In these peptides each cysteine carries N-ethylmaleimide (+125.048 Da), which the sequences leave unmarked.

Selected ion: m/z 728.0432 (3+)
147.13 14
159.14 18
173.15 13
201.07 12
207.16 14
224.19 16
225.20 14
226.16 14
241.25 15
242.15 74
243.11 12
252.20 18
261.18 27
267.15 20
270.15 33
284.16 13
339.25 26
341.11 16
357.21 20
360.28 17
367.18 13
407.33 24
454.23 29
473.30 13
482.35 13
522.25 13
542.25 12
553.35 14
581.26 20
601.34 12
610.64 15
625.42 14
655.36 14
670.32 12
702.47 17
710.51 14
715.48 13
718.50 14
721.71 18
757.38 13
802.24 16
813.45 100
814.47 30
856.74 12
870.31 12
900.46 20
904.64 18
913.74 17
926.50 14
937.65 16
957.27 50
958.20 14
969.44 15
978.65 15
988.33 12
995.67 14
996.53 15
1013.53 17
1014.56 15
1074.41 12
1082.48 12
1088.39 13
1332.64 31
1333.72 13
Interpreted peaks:
| m/z | ion |
|---|---|
| 147.13 | y1 |
| 261.18 | y2 |
| 360.28 | y3 |
| 473.30 | y4 |
| 601.34 | y5 |
| 813.45 | y7 |
| 407.33 | y7++ |
| 926.50 | y8 |
| 1013.53 | y9 |
| 1332.64 | y12 |
| 913.74 | y17++ |
| 957.27 | y18++ |
| 270.15 | b2 |
| 357.21 | b3 |
| 454.23 | b9++ |
| 996.53 | y9-NH3 |
| 904.64 | y17-H2O++ |
| 252.20 | b2-H2O |
| 339.25 | b3-H2O |
| 242.15 | a2 |
| 814.47 | y7 iso1 |
| 1333.72 | y12 iso1 |
Top candidate: [+42.0106]-NLSLSGHVGFDSLPDQLVNK, probability 90%
Chemical formula: C96H152N26O32 | Precursor mass error: +0.5 ppm | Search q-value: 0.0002

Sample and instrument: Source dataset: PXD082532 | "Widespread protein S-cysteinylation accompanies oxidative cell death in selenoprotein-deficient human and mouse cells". Species listed for the study: Homo sapiens and Mus musculus. The sample: extract: in-gel tryptic digest. The protease here was trypsin. Fragmentation was carried out by HCD, with Orbitrap Fusion Lumos as the instrument. Low-resolution MS/MS; allow 0.5 m/z on fragment masses.